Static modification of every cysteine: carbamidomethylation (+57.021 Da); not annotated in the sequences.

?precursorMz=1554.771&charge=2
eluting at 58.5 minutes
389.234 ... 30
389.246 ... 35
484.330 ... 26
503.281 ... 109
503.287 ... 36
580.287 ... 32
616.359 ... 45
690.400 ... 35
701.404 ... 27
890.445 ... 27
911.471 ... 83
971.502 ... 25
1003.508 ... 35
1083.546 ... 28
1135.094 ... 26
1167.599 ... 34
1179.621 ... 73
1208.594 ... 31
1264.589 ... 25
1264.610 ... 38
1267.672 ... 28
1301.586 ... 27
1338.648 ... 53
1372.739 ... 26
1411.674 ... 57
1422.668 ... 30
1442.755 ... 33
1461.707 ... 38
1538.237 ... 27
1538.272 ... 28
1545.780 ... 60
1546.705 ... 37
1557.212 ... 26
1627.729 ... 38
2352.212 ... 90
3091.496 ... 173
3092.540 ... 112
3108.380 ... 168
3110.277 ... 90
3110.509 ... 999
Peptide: SVTFYSILGTQVANYTVNM(+15.99)NSGEINIEK
Confidence: 0.90
Molecular formula: C136H214N34O47S
Share of listed intensity explained: 18%
Bonds covered: 7 of 27
Measured neutral mass: 3107.527 Da
Residues the ladder does not order: S1-V2, T3-L8, G9-V17, N18-M19, N20-E23, I26-K28
Fragment matches: 389.234 y3+; 503.281 y4+; 616.359 y5+; 1003.508 y9+; 1264.589 y11+; 1461.707 y26++; 911.471 b8+; 580.287 b5-H2O+; 1179.621 b11-H2O+; 1545.780 precursor-H2O++

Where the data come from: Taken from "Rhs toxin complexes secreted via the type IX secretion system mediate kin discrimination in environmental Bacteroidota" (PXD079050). The sample is from Chryseobacterium nematophagum. Sample conditions: material: culture supernatant (secreted proteins); genotype: wild type; time: overnight culture; extract: TCA precipitation. The digesting enzyme was trypsin. Analysis was carried out on timsTOF HT.